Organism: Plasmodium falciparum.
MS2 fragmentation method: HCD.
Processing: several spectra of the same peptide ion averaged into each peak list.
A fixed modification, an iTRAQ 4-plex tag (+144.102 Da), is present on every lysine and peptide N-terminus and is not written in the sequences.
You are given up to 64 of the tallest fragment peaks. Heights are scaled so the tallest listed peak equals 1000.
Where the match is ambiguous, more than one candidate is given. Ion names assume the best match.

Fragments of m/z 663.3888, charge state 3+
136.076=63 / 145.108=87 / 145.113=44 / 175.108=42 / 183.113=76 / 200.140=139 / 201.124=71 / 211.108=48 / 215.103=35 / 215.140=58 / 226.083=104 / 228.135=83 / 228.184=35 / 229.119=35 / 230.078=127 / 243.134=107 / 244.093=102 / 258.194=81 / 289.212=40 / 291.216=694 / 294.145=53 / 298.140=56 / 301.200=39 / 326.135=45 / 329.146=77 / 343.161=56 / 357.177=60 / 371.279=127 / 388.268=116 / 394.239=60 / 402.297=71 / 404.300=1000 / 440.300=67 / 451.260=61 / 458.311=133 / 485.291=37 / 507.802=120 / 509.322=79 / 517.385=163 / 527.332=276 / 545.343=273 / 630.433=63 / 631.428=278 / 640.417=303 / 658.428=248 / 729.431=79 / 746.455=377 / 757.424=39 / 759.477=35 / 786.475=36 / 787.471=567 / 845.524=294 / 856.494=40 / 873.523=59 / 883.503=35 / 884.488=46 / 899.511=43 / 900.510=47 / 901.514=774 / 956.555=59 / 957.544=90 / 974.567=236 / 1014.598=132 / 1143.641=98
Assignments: [(291.216, "y1+ +K"), (404.300, "y2+ +L"), (517.385, "y3+ +I"), (631.428, "y4+ +N"), (746.455, "y5+ +D"), (845.524, "y6+ +V"), (974.567, "y7+ +E"), (258.194, "b1+ +L"), (371.279, "b2+ +L"), (458.311, "b3+ +S"), (545.343, "b4+ +S"), (658.428, "b5+ +L"), (787.471, "b6+ +E"), (901.514, "b7+ +N"), (1014.598, "b8+ +I"), (1143.641, "b9+ +E"), (729.431, "y5-NH3+"), (956.555, "y7-H2O+"), (957.544, "y7-NH3+"), (757.424, "y12-NH3++"), (440.300, "b3-H2O+"), (527.332, "b4-H2O+"), (640.417, "b5-H2O+"), (883.503, "b7-H2O+"), (884.488, "b7-NH3+"), (630.433, "a5+"), (759.477, "a6+"), (873.523, "a7+"), (183.113, "LS-H2O internal"), (200.140, "NI-CO internal"), (201.124, "LS internal"), (211.108, "EV-H2O internal"), (215.103, "VD internal"), (215.140, "LE-CO internal"), (226.083, "EN-H2O internal"), (228.135, "NI internal"), (229.119, "EV internal"), (230.078, "DN internal"), (243.134, "LE internal"), (244.093, "EN internal"), (329.146, "VDN internal"), (343.161, "DNI internal"), (357.177, "LEN internal"), (145.108, "tag ion")]
Possible identities: {"LLSSLENIEVDNILK": "99%"}
Elemental formula: C83[13C]6H154N20[15N]2O28
Monoisotopic mass: 1987.1445 Da
Intensity explained: 88%
Bond coverage: 14 of 14
Stretches of unproven order: none